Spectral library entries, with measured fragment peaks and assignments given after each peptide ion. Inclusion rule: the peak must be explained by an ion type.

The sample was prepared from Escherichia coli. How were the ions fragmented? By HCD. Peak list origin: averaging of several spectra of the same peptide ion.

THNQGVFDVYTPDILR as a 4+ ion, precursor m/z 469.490
136.077	93	imm Y
158.094	5	y(1)-NH3+
175.120	30	y(1)+
185.093	6	internal PD-CO
186.089	9	internal QG
187.109	33	internal DV-CO
213.088	19	internal PD
215.104	7	internal DV
219.151	12	internal VF-CO
235.109	12	internal FD-CO
235.145	7	internal VY-CO
237.125	4	internal YT-CO
239.116	21	b(2)+
243.110	5	internal NQ
247.112	9	internal YT-H2O
247.145	7	internal VF
263.105	42	internal FD
263.139	5	internal VY
265.120	8	internal YT
269.624	8	b(5)++
271.178	7	y(2)-NH3+
288.205	14	y(2)+
307.189	45	y(5)++
326.173	9	internal PDI
353.158	8	b(3)+
401.290	47	y(3)+
450.206	6	b(8)++
481.217	7	b(4)+
516.318	40	y(4)+
521.213	11	b(5)-NH3+
538.240	41	b(5)+
596.346	6	y(5)-NH3+
609.322	7	a(6)+
613.371	100	y(5)+
637.304	26	b(6)+
714.419	22	y(6)+
859.473	11	y(7)-H2O+
877.484	27	y(7)+
899.405	33	b(8)+
976.552	7	y(8)+
998.474	16	b(9)+
1091.579	5	y(9)+
Reliability: near certain

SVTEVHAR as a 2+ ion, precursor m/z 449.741
102.055	2	imm E
110.072	11	imm H
112.087	1	imm R-NH3
158.092	1	y(1)-NH3+
159.113	100	a(2)+
173.129	1	internal VT-CO
175.119	13	y(1)+
187.108	23	b(2)+
201.123	2	internal VT
203.102	6	internal TE-CO
213.087	2	internal TE-H2O
231.097	10	internal TE
241.645	3	y(4)++
246.156	7	y(2)+
270.145	3	b(3)-H2O+
288.155	4	b(3)+
297.160	3	y(5)-H2O++
306.166	1	y(5)++
347.685	3	y(6)-H2O++
356.690	15	y(6)++
366.188	2	y(3)-NH3+
383.215	16	y(3)+
399.187	3	b(4)-H2O+
406.224	2	y(7)++
417.197	1	b(4)+
440.735	4	parent-H2O++
465.256	1	y(4)-NH3+
467.224	2	internal TEVH
482.283	22	y(4)+
611.326	12	y(5)+
694.362	1	y(6)-H2O+
695.348	2	y(6)-NH3+
712.373	44	y(6)+
Reliability: near certain

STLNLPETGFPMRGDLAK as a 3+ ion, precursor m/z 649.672
147.113	14	y(1)+
161.093	12	a(2)+
171.077	9	b(2)-H2O+
183.150	3	internal LP-CO
185.129	2	internal LA
187.145	6	internal TL-CO
189.088	17	b(2)+
197.129	3	internal TL-H2O
199.109	13	internal PE-CO
200.140	19	y(2)-H2O+
201.124	5	y(2)-NH3+
211.144	3	internal LP
215.140	4	internal TL
218.151	9	y(2)+
227.103	19	internal PE
284.161	19	b(3)-H2O+
302.173	3	b(3)+
310.141	2	internal PET-H2O
325.188	1	internal NLP
328.151	8	internal PET
329.185	4	internal TLN
331.235	10	y(3)+
341.220	5	internal LNL
385.172	3	internal PETG
388.220	1	a(4)+
398.204	6	b(4)-H2O+
399.189	4	b(4)-NH3+
416.215	11	b(4)+
444.243	2	y(8)++
501.304	2	a(5)+
511.288	2	b(5)-H2O+
512.275	3	b(5)-NH3+
529.300	8	b(5)+
546.290	3	y(10)++
557.252	2	internal PMRGD
596.812	13	y(11)++
652.328	3	y(12)-H2O++
661.333	7	y(12)++
700.855	8	y(13)-H2O++
709.860	100	y(13)++
766.402	14	y(14)++
814.912	4	y(15)-NH3++
823.425	8	y(15)++
869.469	3	y(8)-H2O+
870.459	3	y(8)-NH3+
871.456	4	y(16)-NH3++
879.966	4	y(16)++
887.479	31	y(8)+
1034.549	5	y(9)+
1091.570	13	y(10)+
1175.583	3	y(11)-NH3+
1192.618	20	y(11)+
1321.662	7	y(12)+
1418.714	15	y(13)+
Reliability: near certain